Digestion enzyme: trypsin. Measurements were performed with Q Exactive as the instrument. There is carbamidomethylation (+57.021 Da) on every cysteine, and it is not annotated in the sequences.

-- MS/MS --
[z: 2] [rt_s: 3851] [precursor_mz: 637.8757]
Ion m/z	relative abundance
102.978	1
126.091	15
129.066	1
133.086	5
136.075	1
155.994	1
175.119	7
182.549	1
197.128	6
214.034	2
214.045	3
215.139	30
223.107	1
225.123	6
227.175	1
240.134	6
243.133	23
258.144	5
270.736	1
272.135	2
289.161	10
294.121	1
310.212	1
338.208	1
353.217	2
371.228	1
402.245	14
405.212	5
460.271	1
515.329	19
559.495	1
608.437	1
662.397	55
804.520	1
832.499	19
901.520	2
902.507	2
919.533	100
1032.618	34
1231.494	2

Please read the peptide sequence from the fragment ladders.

The 2+ precursor ion, m/z 637.8757, has neutral mass 1273.737 Da.

With water plus a proton (19.018) as the starting point, the y ladder from the C-terminus reads:
y1 175.119: +156.101 = R
y2 289.161: +114.042 = N
y3 402.245: +113.084 = L/I
y4 515.329: +113.084 = L/I
y5 662.397: +147.068 = F
y(n) 832.499: +170.102 = a gap, perhaps A + V, or G + L/I
y(n) 919.533: +87.034 = S
y(n) 1032.618: +113.085 = L/I
From the last y ion up to MH+: 242.13 = a gap, perhaps E + L/I, or K + N

These singly charged ions give only part of the sequence: [242.13]LS[170.102]FLLNR. Mass does not tell L from I, so L stands for either.

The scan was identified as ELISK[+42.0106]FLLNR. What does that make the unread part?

242.13 Da is EL, whose residues add up to 242.127.
170.102 Da is K[+42.0106], whose residues add up to 170.106.
The whole peptide comes to 1273.739 Da, against 1273.737 measured.

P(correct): 99%
Peak labels: K(ac)-NH3 immonium (126.091); y1 (175.119); a2 (215.139); b2-H2O (225.123); int LI (227.175); int SK[+42.0106]-H2O (240.134); b2 (243.133); int SK[+42.0106] (258.144); y2-NH3 (272.135); y2 (289.161); b3-H2O (338.208); int ISK[+42.0106]-H2O (353.217); int ISK[+42.0106] (371.228); y3 (402.245); int SK[+42.0106]F (405.212); y7^2 (460.271); y4 (515.329); y5 (662.397); y6 (832.499); y7-H2O (901.520); y7-NH3 (902.507); y7 (919.533); y8 (1032.618)